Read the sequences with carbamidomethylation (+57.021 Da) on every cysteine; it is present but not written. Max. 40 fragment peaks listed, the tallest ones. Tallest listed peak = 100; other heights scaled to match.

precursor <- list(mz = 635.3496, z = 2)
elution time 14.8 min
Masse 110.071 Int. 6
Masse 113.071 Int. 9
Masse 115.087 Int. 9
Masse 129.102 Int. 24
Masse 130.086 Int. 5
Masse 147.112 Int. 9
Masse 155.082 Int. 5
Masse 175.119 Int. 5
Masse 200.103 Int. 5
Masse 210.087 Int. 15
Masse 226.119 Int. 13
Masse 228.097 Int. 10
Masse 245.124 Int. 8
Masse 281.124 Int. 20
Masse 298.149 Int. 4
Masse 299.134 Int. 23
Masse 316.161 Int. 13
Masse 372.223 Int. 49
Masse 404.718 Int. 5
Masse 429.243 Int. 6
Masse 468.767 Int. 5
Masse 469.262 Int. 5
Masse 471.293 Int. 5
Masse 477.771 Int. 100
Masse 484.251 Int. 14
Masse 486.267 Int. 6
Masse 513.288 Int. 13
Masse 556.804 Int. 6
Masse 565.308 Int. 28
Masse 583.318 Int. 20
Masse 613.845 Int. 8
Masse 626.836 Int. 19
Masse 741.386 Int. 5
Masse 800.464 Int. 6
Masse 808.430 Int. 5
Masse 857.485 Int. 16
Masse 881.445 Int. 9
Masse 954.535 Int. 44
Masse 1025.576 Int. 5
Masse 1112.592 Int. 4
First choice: R(cit)SAPGGGSKVPQK
Match confidence: 90%
Next best: n/a
Elemental formula: C53H92N18O18
Error: +0.7 ppm
Intensity explained: 74%
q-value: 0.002
Organism: Homo sapiens
Neutral mass: 1268.685 Da
Order taken from the database: G6-K9, P11-Q12
Fragment ions: 129.102 = y1-H2O; 130.086 = y1-NH3; 147.112 = y1; 155.082 = int PG; 226.119 = int PQ; 228.097 = b2-NH3; 245.124 = b2; 298.149 = b3-H2O; 299.134 = b3-NH3; 316.161 = b3; 372.223 = y3; 429.243 = y9 2+; 468.767 = y10-H2O 2+; 469.262 = y10-NH3 2+; 471.293 = y4; 477.771 = y10 2+; 484.251 = int PGGGSK; 513.288 = y11 2+; 556.804 = y12 2+; 626.836 = parent-NH3 2+; 800.464 = y8; 857.485 = y9; 881.445 = b10-NH3; 954.535 = y10; 1025.576 = y11; 1112.592 = y12

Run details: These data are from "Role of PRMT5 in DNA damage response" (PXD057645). The sample material stems from Homo sapiens. The protein sample was treated with trypsin for digestion. Fragment spectra were generated by HCD and measured on Orbitrap Exploris 240.